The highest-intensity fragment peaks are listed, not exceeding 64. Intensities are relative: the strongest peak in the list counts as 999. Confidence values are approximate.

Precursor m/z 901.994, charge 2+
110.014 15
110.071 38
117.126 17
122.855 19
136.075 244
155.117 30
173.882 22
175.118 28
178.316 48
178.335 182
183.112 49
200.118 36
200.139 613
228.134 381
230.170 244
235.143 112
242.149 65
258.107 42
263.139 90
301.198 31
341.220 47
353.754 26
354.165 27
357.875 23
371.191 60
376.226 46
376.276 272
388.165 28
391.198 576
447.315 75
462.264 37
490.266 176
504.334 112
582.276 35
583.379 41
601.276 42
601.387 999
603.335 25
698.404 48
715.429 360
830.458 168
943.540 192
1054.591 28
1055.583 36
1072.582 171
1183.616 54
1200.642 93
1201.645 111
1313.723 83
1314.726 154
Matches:
1) NIYVLQELDNPGAK[TMT6plex]: confident
Modifications: a TMT 6/10/11-plex tag on K14; Intensity explained: 84%; Cleavages seen: 12 of 13; Protein's organism: Homo sapiens; Measured neutral mass: 1801.973 Da; Stretches of unproven order: N1-I2
Annotated peaks:
136.075 immonium Y
200.139 a2
228.134 b2
230.170 intact tag
235.143 int YV-CO
242.149 int LQ
258.107 int QE
263.139 int YV
341.220 int VLQ
371.191 int LQE
376.276 y1
391.198 b3
447.315 y2
490.266 b4
504.334 y3
583.379 y4-H2O
601.387 y4
698.404 y5-NH3
715.429 y5
830.458 y6
943.540 y7
1072.582 y8
1183.616 y9-NH3
1200.642 y9
1201.645 y9 13C
1313.723 y10

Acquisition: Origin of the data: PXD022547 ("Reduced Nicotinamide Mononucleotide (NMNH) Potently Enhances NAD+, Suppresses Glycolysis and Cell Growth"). The biological source of the sample is Homo sapiens. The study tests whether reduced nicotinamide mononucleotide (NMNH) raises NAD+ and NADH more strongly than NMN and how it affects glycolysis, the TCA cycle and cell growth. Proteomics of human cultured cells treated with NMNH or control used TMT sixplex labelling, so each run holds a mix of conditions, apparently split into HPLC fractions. Recorded for this sample: material: cultured cells. Digestion: trypsin. Data were collected with HCD fragmentation on Orbitrap Fusion Lumos.